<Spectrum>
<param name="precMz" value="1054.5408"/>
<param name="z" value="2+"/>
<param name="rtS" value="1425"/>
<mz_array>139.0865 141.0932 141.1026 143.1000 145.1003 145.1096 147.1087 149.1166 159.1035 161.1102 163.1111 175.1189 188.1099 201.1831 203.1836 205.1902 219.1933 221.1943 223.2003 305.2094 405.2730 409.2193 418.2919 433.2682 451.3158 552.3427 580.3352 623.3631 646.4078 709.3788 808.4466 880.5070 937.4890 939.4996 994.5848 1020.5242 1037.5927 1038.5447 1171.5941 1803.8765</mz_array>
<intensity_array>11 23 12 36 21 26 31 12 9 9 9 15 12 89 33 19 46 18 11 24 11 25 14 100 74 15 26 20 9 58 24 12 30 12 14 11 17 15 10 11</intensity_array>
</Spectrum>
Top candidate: [+304.2054]-QFEVETMSTQGDK[+304.2054]
Probability: 99%
PTMs: an iTRAQ 8-plex tag on the N-terminus and an iTRAQ 8-plex tag on K13
Elemental formula: C76[13C]14H146N22[15N]2O31S
Calculated mass: 2107.0717 Da
Share of listed intensity explained: 44%
Bonds covered: 9 of 12
Source protein: Porphobilinogen deaminase (hemC, B0JSD2)
Residues: 39-51
Species: Microcystis aeruginosa
Stretches of unproven order: S8-Q10, G11-D12
Annotation: intact tag at 305.21, a1+ at 405.27, b1+ at 433.27, y1+ at 451.32, a2+ at 552.34, b2+ at 580.34, y3+ at 623.36, b3+ at 709.38, b4+ at 808.45, b5+ at 937.49, y6+ at 939.50, b6-H2O+ at 1020.52, b6+ at 1038.54, y8+ at 1171.59

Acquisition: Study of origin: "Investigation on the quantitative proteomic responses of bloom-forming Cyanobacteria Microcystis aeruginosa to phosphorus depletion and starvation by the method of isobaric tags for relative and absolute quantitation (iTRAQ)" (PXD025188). The sample is from Microcystis aeruginosa. The study asks how phosphorus limitation changes the proteome of the bloom-forming cyanobacterium Microcystis aeruginosa FACHB-905 and its microcystin production. Cultures were grown for 7 days at 5.4, 0.054 or 0 mg/L phosphorus, and biological replicates were combined in one 8-plex iTRAQ experiment. The runs are the 15 SCX fractions of that single labelled mixture. Recorded for this sample: strain: FACHB-905; material: cells; medium: BG-11 with varied phosphorus; time: 7 days; mixed conditions: phosphorus 5.4 mg/L (2 replicates), 0.054 mg/L (3 replicates), 0 mg/L (3 replicates); fraction: SCX fraction 6. enzyme=trypsin. Spectra from Q Exactive HF, fragmentation method HCD.